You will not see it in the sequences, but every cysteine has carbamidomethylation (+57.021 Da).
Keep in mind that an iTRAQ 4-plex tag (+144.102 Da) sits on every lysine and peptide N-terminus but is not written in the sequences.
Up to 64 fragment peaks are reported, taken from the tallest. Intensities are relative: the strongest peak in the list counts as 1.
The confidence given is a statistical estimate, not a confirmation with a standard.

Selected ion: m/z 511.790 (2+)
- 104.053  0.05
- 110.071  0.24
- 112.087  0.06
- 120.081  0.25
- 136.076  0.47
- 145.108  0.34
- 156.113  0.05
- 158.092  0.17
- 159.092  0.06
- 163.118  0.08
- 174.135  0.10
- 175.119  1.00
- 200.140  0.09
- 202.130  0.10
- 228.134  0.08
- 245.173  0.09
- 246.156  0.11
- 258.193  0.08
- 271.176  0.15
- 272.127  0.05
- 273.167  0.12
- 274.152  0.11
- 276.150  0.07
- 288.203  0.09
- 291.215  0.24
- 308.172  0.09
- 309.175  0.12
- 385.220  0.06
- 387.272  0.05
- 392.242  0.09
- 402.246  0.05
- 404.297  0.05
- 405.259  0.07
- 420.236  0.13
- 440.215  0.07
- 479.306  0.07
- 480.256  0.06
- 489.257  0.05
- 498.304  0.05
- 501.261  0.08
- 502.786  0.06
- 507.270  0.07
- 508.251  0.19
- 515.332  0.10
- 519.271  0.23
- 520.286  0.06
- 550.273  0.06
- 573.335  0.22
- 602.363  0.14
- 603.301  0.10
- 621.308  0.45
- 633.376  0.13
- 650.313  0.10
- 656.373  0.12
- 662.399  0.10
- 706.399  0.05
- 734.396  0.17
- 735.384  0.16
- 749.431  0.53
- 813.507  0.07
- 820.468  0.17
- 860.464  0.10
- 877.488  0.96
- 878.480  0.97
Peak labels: imm R-NH3 at 112.087 | imm F at 120.081 | tag ion at 145.108 | y1-NH3 at 158.092 | y1 at 175.119 | a1 at 246.156 | y2-NH3 at 271.176 | b1 at 274.152 | y2 at 288.203 | y3-NH3 at 385.220 | y3 at 402.246 | a3 at 480.256 | y4-NH3 at 498.304 | prec-H2O²⁺ at 502.786 | b3 at 508.251 | y4 at 515.332 | y5 at 662.399 | b5 at 735.384 | y6 at 749.431
Best hit: ESFLNLR (99%)
Calculated mass: 1021.5678 Da
Share of listed intensity explained: 34%
Cleavages seen: 6 of 6
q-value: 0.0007
Species: Mus musculus

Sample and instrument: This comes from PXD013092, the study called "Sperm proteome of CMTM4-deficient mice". This sample is of Mus musculus origin. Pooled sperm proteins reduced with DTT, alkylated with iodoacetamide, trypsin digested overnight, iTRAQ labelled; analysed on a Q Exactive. Sample conditions: material: sperm; itraq mix: Cmtm4 knockout and wild type. The proteins had been digested by trypsin. Measurements were performed with Q Exactive as the instrument.